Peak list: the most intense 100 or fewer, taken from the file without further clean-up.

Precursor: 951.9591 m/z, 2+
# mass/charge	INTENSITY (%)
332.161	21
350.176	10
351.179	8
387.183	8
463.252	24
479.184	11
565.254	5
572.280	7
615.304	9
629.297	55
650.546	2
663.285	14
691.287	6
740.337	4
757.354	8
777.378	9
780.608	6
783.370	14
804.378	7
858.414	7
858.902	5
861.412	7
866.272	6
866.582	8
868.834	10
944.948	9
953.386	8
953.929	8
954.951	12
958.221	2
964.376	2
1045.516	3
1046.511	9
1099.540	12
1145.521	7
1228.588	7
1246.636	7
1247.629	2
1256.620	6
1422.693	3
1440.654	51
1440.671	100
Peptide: VSYIPDEQITQGPENGR, 0.99
Calculated mass: 1901.9119 Da
Explained intensity: 55%
Protein match: Insulin-like growth factor 2 mRNA-binding protein 1 (IGF2BP1, A0AAA9TJZ0)
Residues: 178-194
Taxon: Bos taurus
Observed mass: 1901.904 Da
Stretches of unproven order: V1-S2, P5-D6, Q8-I9, P13-R17
Fragment annotation: [(1440.67, "y13"), (629.30, "y6"), (463.25, "b4"), (332.16, "b3-H2O"), (1099.54, "y10"), (350.18, "b3"), (777.38, "y14^2"), (757.35, "y7"), (804.38, "b7"), (1228.59, "y11"), (572.28, "y5"), (858.41, "y8"), (1256.62, "b11-H2O"), (858.90, "y15^2"), (740.34, "y7-NH3"), (1045.52, "b9")]

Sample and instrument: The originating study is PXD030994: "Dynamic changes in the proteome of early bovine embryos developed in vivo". The origin of the sample is Bos taurus. Conditions of this sample: strain: Holstein (donor dams); material: pooled embryos; setting: developed in vivo; time: blastocyst. Peptides were produced with trypsin as the protease. Acquisition instrument: timsTOF Pro.